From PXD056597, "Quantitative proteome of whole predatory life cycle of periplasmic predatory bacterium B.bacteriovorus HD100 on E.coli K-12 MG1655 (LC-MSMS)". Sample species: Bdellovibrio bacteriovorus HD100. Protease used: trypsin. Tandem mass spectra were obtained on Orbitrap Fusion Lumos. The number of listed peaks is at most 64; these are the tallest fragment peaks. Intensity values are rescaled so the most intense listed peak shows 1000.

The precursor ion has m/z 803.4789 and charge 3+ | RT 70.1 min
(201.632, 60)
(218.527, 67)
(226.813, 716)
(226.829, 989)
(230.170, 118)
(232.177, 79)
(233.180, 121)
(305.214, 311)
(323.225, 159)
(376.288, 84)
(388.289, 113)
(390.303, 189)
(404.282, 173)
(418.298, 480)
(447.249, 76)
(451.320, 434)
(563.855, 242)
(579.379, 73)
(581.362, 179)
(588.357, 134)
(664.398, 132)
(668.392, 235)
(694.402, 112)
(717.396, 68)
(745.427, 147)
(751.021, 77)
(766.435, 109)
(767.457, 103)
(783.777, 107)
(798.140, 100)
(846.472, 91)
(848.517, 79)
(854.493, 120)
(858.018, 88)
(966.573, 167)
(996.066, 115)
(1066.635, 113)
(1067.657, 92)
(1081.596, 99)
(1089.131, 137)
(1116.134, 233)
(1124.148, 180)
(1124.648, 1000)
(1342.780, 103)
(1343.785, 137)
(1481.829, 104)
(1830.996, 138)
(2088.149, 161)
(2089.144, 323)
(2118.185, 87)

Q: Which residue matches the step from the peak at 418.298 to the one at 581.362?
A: The gap amounts to 163.064; the matching residue is tyrosine (Y) at residue mass 163.063.

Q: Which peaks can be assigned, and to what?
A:
intact tag: 305.21
a1: 390.30
b1: 418.30
y1: 451.32
y4(2+): 563.86
b2: 581.36
b3: 668.39
y3: 694.40
b4: 767.46
b5: 854.49
b10(2+): 858.02
y12(2+): 996.07
b7: 1066.64
y6: 1342.78
y6 13C: 1343.79

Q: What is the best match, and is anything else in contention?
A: (tmtpro)-IYSVSLVTDK(tmtpro)NEK(tmtpro) [confident]